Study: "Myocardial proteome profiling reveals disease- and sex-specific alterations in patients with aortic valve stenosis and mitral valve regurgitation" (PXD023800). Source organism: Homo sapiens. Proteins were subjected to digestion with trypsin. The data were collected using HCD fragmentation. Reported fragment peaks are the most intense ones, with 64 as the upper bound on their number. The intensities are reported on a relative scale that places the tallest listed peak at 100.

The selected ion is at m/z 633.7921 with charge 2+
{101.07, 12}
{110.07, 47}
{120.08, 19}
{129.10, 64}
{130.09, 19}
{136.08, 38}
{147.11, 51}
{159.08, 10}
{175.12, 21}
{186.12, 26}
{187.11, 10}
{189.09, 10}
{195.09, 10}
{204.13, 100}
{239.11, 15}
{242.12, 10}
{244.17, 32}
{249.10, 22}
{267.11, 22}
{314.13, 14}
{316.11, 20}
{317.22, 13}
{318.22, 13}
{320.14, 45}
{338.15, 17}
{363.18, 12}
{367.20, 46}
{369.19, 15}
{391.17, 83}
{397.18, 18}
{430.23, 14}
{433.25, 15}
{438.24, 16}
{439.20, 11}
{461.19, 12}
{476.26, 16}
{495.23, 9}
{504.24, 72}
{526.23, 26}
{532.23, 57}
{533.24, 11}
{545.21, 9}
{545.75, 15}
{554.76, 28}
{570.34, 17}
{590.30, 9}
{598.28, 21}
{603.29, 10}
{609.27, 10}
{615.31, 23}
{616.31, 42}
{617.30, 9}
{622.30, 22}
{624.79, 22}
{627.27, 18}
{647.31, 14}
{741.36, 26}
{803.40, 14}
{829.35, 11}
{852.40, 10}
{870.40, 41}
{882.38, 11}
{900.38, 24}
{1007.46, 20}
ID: ASTHETW[Oxidation]AYGK - fairly confident, 90%
Mods: oxidation on W7 | Formula: C56H79N15O19 | Calculated mass: 1265.5677 Da | Error: +1.6 ppm | Explained intensity: 62% | Bond coverage: 10 of 10 | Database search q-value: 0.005 | Source protein: Alpha-actinin-2 (ACTN2, P35609) | Location: 410-420 | Order not fixed by the main ion series: none
Fragment assignments:
110.07: imm. H
129.10: y1-H2O
130.09: y1-NH3
136.08: imm. Y
147.11: y1
159.08: b2
186.12: y2-H2O
187.11: y2-NH3
189.09: internal ST
204.13: y2
239.11: internal TH
242.12: b3-H2O
249.10: internal HE-H2O
267.11: internal HE
367.20: y3
397.18: b4
438.24: y4
495.23: y8-H2O²⁺
504.24: y8²⁺
526.23: b5
532.23: b9²⁺
545.75: y9-H2O²⁺
554.76: y9²⁺
598.28: y10²⁺
609.27: b6-H2O
624.79: prec-H2O²⁺
627.27: b6
741.36: y6
829.35: b7
852.40: y7-H2O
870.40: y7
882.38: b8-H2O
900.38: b8
1007.46: y8